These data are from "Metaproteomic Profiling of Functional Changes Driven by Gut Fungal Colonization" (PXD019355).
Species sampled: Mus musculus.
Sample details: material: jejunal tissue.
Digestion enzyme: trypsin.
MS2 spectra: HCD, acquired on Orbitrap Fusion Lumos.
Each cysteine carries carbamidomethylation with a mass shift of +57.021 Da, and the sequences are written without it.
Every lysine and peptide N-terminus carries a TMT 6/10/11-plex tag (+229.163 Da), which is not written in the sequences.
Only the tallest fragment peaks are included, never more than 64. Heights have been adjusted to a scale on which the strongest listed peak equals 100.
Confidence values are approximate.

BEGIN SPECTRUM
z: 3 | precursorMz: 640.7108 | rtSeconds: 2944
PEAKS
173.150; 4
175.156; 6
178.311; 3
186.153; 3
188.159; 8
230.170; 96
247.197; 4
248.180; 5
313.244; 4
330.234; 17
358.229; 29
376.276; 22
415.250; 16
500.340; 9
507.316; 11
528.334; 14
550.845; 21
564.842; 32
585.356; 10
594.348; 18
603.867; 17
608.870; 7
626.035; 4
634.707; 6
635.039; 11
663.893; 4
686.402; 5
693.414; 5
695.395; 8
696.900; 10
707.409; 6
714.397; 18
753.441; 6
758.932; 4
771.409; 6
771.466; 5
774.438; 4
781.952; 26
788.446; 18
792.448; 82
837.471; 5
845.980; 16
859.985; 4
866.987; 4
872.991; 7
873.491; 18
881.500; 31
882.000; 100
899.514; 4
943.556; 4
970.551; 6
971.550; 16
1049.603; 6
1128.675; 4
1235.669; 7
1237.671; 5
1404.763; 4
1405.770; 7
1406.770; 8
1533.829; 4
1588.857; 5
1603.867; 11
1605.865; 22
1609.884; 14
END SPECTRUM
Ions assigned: y1 376.276 | y2 507.316 | y3 594.348 | y4 695.395 | y5 792.448 | y7(2+) 603.867 | y9(2+) 696.900 | y10(2+) 753.441 | y11(2+) 781.952 | b1 358.229 | b2 415.250 | b3 528.334 | b4 585.356 | b5 714.397 | b7 1128.675 | b7(2+) 564.842 | b9(2+) 663.893 | b10(2+) 707.409 | y5-18 774.438 | a1 330.234 | a3 500.340 | a5 686.402 | p-18(3+) 634.707 | p-17(3+) 635.039 | tag ion 230.170
Suggested sequence: QGLGEGKPTSMK [0.99]
Mods: only the fixed ones; Calculated mass: 1919.1119 Da; Share of listed intensity explained: 54%; Backbone bonds with an ion: 10 of 11; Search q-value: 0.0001; Protein: Cytochrome P450 3A13 (Cyp3a13, Q64464); Protein's organism: Mus musculus